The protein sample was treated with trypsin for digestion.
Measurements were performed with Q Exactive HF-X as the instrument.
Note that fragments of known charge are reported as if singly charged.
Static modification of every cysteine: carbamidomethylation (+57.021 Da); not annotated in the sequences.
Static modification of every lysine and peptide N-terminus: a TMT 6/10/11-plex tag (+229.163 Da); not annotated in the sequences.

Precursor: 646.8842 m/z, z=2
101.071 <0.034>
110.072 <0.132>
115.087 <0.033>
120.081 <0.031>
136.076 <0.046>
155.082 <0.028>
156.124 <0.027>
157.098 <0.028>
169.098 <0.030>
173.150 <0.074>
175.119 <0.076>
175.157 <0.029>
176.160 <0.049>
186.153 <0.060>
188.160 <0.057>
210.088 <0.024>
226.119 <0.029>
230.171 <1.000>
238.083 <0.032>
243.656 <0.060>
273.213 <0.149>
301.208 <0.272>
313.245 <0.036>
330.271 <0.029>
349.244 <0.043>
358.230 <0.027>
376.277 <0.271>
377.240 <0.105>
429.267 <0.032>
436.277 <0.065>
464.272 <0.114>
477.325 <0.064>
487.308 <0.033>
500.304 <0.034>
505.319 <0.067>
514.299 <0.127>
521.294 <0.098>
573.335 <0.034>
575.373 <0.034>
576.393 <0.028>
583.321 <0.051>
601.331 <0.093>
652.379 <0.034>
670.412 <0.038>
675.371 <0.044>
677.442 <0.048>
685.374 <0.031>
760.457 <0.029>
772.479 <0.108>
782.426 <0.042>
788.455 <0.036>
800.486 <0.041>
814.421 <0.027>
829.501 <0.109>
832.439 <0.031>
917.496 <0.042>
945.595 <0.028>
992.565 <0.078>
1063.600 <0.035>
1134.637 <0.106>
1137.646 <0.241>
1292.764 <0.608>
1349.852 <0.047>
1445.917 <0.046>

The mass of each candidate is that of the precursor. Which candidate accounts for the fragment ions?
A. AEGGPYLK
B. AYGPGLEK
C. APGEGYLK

Pick B, AYGPGLEK.

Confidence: secure
Matched peaks: 136.08 [immonium Y] | 230.17 [whole tag] | 273.21 [a1] | 301.21 [b1] | 376.28 [y1] | 436.28 [a2] | 464.27 [b2] | 487.31 [y2-H2O] | 505.32 [y2] | 521.29 [b3] | 675.37 [b5] | 760.46 [a6] | 772.48 [y5] | 788.46 [b6] | 829.50 [y6] | 917.50 [b7] | 992.57 [y7] | 1292.76 [parent]